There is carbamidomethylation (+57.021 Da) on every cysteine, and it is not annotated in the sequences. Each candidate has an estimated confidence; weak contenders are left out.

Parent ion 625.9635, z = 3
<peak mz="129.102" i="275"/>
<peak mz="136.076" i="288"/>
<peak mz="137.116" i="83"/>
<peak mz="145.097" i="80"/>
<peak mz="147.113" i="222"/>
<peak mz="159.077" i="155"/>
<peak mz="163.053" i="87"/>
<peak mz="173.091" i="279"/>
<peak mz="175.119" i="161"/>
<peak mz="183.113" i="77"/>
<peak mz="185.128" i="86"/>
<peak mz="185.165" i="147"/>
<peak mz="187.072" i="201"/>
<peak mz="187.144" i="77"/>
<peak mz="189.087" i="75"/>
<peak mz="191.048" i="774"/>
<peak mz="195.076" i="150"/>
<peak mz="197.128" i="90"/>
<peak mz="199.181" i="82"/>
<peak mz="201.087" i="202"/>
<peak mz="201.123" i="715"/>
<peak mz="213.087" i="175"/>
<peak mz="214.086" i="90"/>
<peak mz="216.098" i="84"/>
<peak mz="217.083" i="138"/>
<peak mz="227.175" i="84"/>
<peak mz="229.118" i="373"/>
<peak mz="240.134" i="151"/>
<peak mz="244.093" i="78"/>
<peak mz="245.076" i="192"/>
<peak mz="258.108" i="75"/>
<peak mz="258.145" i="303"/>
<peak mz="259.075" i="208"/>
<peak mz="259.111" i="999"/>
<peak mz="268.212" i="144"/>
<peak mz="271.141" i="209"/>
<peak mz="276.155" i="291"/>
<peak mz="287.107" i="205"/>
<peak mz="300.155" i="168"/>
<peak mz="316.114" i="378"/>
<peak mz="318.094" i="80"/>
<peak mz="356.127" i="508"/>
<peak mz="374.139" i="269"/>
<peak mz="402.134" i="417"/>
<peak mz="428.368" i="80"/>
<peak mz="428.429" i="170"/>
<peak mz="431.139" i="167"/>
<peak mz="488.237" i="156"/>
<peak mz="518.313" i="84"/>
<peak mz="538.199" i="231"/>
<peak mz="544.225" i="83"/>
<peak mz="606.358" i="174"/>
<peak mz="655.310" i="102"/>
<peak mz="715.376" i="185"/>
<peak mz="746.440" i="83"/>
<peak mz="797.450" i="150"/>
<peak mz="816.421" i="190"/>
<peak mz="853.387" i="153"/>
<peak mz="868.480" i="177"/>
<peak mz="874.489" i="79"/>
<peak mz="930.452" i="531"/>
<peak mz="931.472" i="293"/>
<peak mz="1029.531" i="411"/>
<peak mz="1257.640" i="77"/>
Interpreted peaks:
ion	m/z
y1	147.113
y2	276.155
y4	488.237
y6	715.376
y7	816.421
y9	1029.531
y11	1257.640
b1	191.048
y1-H2O	129.102
y2-H2O	258.145
b2-CH4SO	240.134
a1	163.053
internal LDA	300.155
internal DAE	316.114
internal DAED	431.139
Peptide: (+43.01)-M(+15.99)LDAEDIVNTARPDEK
Conf.: 99%
Modified residues: carbamylation on the N-terminus and oxidation on M1
Molecular formula: C76H126N22O31S
Precursor mass error: +0.4 ppm
Source protein: Alpha-actinin-4 (ACTN4, O43707)
Position in protein: 240-255
Protein's organism: Homo sapiens
Stretches of unproven order: L2-E5, D6-I7, V8-N9, A11-R12, P13-D14

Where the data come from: This sample is of Homo sapiens origin. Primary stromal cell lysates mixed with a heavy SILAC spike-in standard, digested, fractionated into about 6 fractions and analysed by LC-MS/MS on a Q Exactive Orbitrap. Sample conditions: material: eutopic endometrial stromal cells; clinical group: control (no endometriosis); method: SILAC spike-in standard, Q Exactive LC-MS/MS. Enzyme: trypsin. Fragmentation mode: HCD.